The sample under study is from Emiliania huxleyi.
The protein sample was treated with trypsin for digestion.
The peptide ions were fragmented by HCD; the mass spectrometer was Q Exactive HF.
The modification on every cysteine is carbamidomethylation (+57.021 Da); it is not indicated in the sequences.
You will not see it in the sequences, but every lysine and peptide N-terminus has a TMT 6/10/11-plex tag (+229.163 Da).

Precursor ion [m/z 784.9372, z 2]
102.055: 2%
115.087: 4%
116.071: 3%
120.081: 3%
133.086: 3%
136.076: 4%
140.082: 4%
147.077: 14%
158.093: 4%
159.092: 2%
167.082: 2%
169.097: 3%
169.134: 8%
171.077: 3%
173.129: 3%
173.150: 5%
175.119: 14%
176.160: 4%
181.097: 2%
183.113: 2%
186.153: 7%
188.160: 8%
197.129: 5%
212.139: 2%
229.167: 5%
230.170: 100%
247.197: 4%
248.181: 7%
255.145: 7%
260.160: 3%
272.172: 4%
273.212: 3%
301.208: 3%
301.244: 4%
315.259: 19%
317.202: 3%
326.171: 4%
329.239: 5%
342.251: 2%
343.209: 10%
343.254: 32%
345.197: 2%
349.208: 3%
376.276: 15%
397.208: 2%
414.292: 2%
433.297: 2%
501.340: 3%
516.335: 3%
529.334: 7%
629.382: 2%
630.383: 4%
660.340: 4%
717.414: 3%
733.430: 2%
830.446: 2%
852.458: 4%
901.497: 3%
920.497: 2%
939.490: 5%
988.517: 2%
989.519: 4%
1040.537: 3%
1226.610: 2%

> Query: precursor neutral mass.
1567.860 Da = 2 × (m/z − 1.00728).

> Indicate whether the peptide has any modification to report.
Nope.

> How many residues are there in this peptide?
A total of 12 residues.

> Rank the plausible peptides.
LWTSPSPVEAPR (confidence 99%)

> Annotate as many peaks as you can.
230.170 (whole tag) | 343.254 (b(1)) | 315.259 (a(1)) | 175.119 (y(1)) | 343.209 (y(3)) | 255.145 (y(2)-17) | 529.334 (b(2)) | 939.490 (y(9)) | 630.383 (b(3)) | 326.171 (internal-PVE) | 158.093 (y(1)-17) | 852.458 (y(8)) | 272.172 (y(2)) | 501.340 (a(2)) | 717.414 (b(4)) | 1040.537 (y(10)) | 901.497 (b(6)) | 102.055 (imm(E)) | 159.092 (imm(W)) | 1226.610 (y(11)) | 397.208 (internal-PVEA)

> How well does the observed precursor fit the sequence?
The expected m/z is 784.9353, making the error +2.4 ppm.

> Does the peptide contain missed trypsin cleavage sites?
It has none.

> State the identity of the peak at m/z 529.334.
Ion: b(2). m/z: 529.334. Corresponds to the first 2 residues (LW), charge 1+.